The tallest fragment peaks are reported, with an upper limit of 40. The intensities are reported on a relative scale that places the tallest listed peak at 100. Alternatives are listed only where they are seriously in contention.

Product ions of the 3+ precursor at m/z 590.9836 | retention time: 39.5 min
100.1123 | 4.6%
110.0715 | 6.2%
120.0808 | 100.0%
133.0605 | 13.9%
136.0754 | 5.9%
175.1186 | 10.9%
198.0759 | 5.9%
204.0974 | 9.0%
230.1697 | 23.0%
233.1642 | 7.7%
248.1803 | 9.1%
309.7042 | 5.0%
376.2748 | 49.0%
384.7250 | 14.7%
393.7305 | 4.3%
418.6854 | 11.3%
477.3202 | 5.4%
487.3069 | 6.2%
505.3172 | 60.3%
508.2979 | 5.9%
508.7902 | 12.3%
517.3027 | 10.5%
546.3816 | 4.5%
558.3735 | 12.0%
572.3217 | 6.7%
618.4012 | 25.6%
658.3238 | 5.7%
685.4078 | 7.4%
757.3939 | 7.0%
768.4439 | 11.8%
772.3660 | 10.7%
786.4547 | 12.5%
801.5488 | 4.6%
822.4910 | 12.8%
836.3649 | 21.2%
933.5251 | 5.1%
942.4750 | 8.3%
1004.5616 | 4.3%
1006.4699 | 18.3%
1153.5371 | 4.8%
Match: (tmt)-M(ox)ETNDLGFIEK(tmt)
Probability: 0.99
Runners-up: none close
Modifications: a TMT 6/10/11-plex tag on the N-terminus, oxidation on M1 and a TMT 6/10/11-plex tag on K11 | Molecular formula: C72[13C]8H129N15[15N]2O25S | Calculated mass: 1769.9275 Da | Mass error: +0.8 ppm | Share of listed intensity explained: 61% | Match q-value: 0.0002 | Species: Oceanidesulfovibrio marinus | Order not shown by the fragments: M1-D5
Ions assigned:
100.1123 | 4.6% ?
110.0715 | 6.2% ?
120.0808 | 100.0% immonium F
133.0605 | 13.9% ?
136.0754 | 5.9% ?
175.1186 | 10.9% ?
198.0759 | 5.9% ?
204.0974 | 9.0% ?
230.1697 | 23.0% tag ion
233.1642 | 7.7% ?
248.1803 | 9.1% ?
309.7042 | 5.0% y3++
376.2748 | 49.0% y1
384.7250 | 14.7% ?
393.7305 | 4.3% ?
418.6854 | 11.3% ?
477.3202 | 5.4% ?
487.3069 | 6.2% y2-H2O
505.3172 | 60.3% y2
508.2979 | 5.9% ?
508.7902 | 12.3% ?
517.3027 | 10.5% ?
546.3816 | 4.5% ?
558.3735 | 12.0% ?
572.3217 | 6.7% ?
618.4012 | 25.6% y3
658.3238 | 5.7% ?
685.4078 | 7.4% ?
757.3939 | 7.0% ?
768.4439 | 11.8% ?
772.3660 | 10.7% b5-CH4SO
786.4547 | 12.5% ?
801.5488 | 4.6% ?
822.4910 | 12.8% y5
836.3649 | 21.2% b5
933.5251 | 5.1% ?
942.4750 | 8.3% b7-CH4SO
1004.5616 | 4.3% ?
1006.4699 | 18.3% b7
1153.5371 | 4.8% b8

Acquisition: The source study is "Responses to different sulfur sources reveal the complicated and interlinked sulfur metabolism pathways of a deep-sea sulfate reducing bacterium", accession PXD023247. The sample under study is from Oceanidesulfovibrio marinus. Conditions of this sample: run type: fraction series; strain: CS1; material: cells. Proteolytic enzyme: trypsin. The peptide ions were fragmented by HCD; the mass spectrometer was Q Exactive Plus.